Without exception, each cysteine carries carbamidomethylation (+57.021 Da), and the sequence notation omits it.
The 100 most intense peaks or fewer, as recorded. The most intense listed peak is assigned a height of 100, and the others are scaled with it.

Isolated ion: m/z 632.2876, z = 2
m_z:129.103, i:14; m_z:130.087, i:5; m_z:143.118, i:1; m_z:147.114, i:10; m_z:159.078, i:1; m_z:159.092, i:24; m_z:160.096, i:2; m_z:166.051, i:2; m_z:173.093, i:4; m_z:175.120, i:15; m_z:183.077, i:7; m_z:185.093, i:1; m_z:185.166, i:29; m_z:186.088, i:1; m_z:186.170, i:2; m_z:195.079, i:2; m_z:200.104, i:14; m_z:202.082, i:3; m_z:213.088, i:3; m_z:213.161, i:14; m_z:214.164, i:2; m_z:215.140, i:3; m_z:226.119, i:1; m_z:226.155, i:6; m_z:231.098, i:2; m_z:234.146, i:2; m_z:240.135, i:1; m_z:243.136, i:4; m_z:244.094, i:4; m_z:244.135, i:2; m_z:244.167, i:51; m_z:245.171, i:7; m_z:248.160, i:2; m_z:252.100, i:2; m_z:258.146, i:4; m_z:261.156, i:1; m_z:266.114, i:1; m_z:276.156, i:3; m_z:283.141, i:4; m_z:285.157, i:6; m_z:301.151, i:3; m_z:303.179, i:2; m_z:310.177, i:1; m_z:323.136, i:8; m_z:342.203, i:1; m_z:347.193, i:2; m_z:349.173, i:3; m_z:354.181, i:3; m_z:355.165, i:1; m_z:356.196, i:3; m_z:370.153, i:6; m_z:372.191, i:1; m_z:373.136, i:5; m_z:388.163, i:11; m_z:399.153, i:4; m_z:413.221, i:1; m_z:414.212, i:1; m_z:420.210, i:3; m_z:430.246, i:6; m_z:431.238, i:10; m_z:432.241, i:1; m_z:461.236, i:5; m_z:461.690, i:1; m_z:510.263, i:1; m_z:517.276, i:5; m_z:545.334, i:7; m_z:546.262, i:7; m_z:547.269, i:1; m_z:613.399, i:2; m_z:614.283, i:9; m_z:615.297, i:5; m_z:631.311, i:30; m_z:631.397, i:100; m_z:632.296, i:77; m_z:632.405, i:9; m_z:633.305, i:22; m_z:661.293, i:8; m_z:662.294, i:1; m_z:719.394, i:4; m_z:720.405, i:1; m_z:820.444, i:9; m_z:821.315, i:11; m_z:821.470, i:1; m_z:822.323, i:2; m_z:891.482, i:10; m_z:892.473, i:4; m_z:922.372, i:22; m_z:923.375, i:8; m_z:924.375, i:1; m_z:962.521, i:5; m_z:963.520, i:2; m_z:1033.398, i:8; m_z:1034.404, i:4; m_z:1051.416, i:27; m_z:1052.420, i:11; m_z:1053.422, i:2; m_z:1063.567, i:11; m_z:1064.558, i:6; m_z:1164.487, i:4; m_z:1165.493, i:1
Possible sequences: {"VLETCDDQQR": "99%"}
Modifications: only the fixed ones
Molecular formula: C49H82N16O21S
Calculated mass: 1262.5561 Da
Precursor error: +3.6 ppm
Bond coverage: 7 of 9
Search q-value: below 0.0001
Order taken from the database: V1-L2, T4-C5
Fragment annotation:
175.12  y1+
303.18  y2+
431.24  y3+
546.26  y4+
661.29  y5+
922.37  y7+
461.69  y7++
1051.42  y8+
213.16  b2+
342.20  b3+
414.21  y3-NH3+
1033.40  y8-H2O+
185.17  a2+
186.17  a2+ iso1
214.16  b2+ iso1
432.24  y3+ iso1
547.27  y4+ iso1
662.29  y5+ iso1
923.38  y7+ iso1
924.38  y7+ iso2
1034.40  y8-H2O+ iso1
1052.42  y8+ iso1
1053.42  y8+ iso2

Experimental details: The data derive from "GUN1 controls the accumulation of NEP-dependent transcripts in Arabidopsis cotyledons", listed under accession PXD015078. In terms of species, the sample is from Arabidopsis thaliana. Conditions of this sample: strain: Col-0; genotype: wild type; material: seedlings (cotyledons); treatment: none (no lincomycin); time: 6 days after sowing; extract: soluble protein fraction. Protease for the digest: trypsin. Mass spectrometer used: Q Exactive.